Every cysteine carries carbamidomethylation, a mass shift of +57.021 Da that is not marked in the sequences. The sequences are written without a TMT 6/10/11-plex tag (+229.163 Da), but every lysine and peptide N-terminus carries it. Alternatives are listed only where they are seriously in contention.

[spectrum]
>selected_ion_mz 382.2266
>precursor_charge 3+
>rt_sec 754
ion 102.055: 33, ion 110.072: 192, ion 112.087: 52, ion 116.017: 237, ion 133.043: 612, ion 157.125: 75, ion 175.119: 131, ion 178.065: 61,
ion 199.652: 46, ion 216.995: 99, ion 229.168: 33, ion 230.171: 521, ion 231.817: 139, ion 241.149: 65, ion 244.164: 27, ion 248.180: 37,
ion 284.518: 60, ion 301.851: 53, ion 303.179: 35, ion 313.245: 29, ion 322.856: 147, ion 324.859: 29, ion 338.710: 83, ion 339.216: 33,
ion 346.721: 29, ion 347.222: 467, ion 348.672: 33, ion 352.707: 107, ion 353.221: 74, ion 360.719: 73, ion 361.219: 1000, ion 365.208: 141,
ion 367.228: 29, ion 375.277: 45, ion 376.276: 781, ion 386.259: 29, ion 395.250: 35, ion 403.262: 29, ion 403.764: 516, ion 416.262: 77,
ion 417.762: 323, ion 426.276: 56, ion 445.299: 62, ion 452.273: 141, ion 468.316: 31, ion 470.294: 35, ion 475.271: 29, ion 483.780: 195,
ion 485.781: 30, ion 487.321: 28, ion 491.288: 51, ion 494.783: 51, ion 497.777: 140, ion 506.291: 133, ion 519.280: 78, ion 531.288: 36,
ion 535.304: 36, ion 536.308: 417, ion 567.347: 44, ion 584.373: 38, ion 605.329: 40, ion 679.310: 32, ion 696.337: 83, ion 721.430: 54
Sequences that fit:
#1 RVEDLQR (prob. 0.90)
Theoretical neutral mass: 1143.6563 Da; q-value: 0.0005; Measured neutral mass: 1143.658 Da; Order not shown by the fragments: R1-E3
Annotation: 102.055 [imm. E]; 112.087 [imm. R-NH3]; 175.119 [y1+]; 230.171 [tag ion]; 303.179 [y2+]; 365.208 [b4++]; 416.262 [y3+]; 468.316 [b2-NH3+]; 485.781 [b6++]; 531.288 [y4+]

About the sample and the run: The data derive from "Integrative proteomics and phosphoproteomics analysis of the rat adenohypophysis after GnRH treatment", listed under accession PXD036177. Species: Rattus norvegicus. The sample: material: adenohypophysis; multiplexed conditions: negative control and GnRH (gonadorelin) treated. The protease used was trypsin. Instrument and fragmentation method: Q Exactive HF, HCD.